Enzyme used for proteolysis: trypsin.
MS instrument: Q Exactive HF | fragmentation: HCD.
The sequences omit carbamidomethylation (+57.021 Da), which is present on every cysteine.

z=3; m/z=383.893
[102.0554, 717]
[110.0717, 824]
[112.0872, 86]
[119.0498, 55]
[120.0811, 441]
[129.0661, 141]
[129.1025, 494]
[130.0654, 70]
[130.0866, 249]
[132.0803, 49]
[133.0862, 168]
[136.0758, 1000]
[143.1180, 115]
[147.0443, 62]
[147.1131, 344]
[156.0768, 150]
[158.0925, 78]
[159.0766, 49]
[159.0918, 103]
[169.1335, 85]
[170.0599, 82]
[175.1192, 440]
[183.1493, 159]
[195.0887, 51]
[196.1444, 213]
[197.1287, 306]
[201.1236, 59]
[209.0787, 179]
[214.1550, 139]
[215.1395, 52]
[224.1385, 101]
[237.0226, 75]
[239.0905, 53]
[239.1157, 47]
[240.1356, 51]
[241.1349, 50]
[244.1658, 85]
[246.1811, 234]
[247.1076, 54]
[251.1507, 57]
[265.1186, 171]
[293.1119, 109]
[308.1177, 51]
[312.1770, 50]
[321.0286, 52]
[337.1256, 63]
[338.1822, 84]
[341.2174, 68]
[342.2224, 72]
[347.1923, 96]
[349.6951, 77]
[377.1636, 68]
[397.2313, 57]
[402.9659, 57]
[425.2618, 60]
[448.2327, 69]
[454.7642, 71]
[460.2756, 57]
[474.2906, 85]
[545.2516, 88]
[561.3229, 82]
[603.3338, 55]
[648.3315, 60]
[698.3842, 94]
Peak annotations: {"y1 +K": 147.1131, "y3 +AE": 347.1923, "y4 +I": 460.2756, "y5 +T": 561.3229, "y6 +H": 698.3842, "y6²⁺": 349.6951, "y8²⁺ +PL": 454.7642, "y1-H2O": 129.1025, "y1-NH3": 130.0866, "y7-H2O²⁺": 397.2313, "b2-H2O": 224.1385, "a2": 214.1550, "Imm-E": 102.0554, "Imm-H": 110.0717}
Leading candidate: QIPLHTIAEK
ID confidence: 99%
Formula: C52H88N14O15
Explained intensity: 36%
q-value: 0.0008